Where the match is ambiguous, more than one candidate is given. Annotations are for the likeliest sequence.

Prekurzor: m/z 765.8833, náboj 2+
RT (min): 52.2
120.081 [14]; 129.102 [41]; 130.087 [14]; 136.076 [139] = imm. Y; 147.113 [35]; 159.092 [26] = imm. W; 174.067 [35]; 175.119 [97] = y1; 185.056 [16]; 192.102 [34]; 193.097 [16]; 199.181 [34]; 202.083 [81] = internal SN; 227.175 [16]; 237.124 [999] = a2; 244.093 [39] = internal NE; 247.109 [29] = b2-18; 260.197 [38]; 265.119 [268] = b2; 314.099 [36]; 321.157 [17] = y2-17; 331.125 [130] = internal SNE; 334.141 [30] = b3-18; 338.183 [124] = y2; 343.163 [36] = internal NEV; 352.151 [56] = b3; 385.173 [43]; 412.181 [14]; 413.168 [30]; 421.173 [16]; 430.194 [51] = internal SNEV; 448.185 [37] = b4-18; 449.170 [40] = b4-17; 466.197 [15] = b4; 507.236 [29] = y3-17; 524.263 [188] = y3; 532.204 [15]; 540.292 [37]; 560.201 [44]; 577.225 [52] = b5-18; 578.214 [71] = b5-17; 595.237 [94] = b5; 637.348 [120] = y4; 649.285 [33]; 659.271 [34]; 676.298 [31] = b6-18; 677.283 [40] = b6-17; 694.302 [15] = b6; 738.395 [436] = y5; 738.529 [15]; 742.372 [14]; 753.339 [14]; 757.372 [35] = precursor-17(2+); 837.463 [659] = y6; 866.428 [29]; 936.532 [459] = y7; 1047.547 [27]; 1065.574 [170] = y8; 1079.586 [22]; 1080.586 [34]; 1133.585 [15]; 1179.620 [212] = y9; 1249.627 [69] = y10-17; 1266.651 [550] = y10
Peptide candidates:
1. TYSNEVVTLWYR - 99%
Modified residues: none; Elemental formula: C71H103N17O21; Precursor error: +0.4 ppm; Precursor neutral mass: 1529.752 Da; Residues the ladder does not order: T1-Y2

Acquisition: organism=Homo sapiens. Digestion enzyme: trypsin. The spectra were recorded with HCD fragmentation.